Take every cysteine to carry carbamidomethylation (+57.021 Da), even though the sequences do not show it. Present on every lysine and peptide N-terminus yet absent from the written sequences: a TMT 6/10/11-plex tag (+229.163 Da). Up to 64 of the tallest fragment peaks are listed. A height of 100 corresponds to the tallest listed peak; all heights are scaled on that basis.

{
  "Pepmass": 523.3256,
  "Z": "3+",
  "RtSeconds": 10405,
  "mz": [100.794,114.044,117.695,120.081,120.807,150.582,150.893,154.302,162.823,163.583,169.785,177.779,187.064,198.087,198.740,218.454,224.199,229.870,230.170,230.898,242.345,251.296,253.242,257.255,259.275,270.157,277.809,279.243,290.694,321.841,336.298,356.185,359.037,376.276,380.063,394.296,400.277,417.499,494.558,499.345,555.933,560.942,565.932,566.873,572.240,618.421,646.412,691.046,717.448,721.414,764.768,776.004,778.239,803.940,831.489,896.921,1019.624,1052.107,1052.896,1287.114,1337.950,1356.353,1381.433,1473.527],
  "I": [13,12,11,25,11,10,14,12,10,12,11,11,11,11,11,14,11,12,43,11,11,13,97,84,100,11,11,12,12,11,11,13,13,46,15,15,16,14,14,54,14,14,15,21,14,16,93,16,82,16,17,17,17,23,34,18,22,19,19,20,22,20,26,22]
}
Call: GIVFANTLFK
Assignment confidence: confident, 98%
Modified residues: only the fixed ones
Mass error: +0.7 ppm
Matched intensity: 28%
Cleavages seen: 6 of 9
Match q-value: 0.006
Order not fixed by the main ion series: G1-I2, T7-F9
Ions assigned: immonium F 120.08, tag ion 230.17, y1 376.28, b2 400.28, b3 499.35, y3-H2O 618.42, b4 646.41, b5 717.45, b6 831.49

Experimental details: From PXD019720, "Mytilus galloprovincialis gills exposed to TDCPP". The sample material stems from Mytilus galloprovincialis. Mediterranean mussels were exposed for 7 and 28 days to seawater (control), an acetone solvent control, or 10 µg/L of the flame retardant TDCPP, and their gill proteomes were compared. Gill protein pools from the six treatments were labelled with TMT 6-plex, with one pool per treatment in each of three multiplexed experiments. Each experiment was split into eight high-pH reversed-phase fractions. Experimental condition: run type: fraction series; material: gills; mixed conditions: control, solvent control (acetone) and TDCPP 10 µg/L at 7 and 28 days; extract: high pH reversed-phase peptide fraction; fraction: fraction 8. Digestion: trypsin. Instrument = LTQ Orbitrap Elite.